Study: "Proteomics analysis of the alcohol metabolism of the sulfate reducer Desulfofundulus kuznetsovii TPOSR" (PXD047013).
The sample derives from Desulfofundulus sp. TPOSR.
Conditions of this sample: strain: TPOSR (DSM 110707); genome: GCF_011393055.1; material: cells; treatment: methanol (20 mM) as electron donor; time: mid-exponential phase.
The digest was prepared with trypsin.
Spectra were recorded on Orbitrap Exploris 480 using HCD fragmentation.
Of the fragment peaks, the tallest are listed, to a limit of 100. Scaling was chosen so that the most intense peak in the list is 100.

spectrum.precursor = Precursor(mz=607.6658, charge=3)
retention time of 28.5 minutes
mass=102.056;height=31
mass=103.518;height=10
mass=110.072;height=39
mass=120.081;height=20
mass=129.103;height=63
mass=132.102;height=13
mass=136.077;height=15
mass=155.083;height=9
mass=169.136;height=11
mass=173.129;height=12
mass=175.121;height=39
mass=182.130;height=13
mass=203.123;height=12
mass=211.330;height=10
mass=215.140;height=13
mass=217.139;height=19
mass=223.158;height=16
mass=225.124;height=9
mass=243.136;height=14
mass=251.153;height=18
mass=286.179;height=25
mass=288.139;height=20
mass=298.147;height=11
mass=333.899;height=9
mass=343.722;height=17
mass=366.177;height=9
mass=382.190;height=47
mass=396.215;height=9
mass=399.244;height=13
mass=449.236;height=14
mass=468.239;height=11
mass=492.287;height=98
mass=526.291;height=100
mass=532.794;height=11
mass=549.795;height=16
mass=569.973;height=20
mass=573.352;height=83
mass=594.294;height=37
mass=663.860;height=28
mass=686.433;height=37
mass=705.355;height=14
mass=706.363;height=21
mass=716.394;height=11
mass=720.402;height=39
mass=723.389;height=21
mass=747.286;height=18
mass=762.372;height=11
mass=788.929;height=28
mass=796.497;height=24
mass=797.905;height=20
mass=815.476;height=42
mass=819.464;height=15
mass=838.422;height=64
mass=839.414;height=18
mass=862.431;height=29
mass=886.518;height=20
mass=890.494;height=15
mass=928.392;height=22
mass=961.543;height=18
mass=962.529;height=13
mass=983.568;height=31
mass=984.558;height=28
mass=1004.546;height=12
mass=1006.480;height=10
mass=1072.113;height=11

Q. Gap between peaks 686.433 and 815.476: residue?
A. The observed gap, 129.043, agrees with the residue mass of glutamate (E), 129.043.

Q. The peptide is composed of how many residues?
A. Residues: 16.

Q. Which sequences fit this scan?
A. IMHIDIDPAEIGKNVR
Estimated probability: 0.99
Close rivals: nothing close

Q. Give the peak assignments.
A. 102.056 -> imm E; 110.072 -> imm H; 175.121 -> y1; 215.140 -> int EI-CO; 217.139 -> a2; 223.158 -> int HI-CO; 225.124 -> int EI-H2O; 243.136 -> int EI; 251.153 -> int HI; 343.722 -> y6++; 366.177 -> int HID; 382.190 -> b3; 399.244 -> y7-H2O++; 468.239 -> b8++; 492.287 -> y9++; 526.291 -> y14+++; 549.795 -> y10++; 569.973 -> y15+++; 573.352 -> y5; 663.860 -> y12++; 686.433 -> y6; 720.402 -> y13++; 723.389 -> b6; 788.929 -> y14++; 815.476 -> y7; 838.422 -> b7; 886.518 -> y8; 983.568 -> y9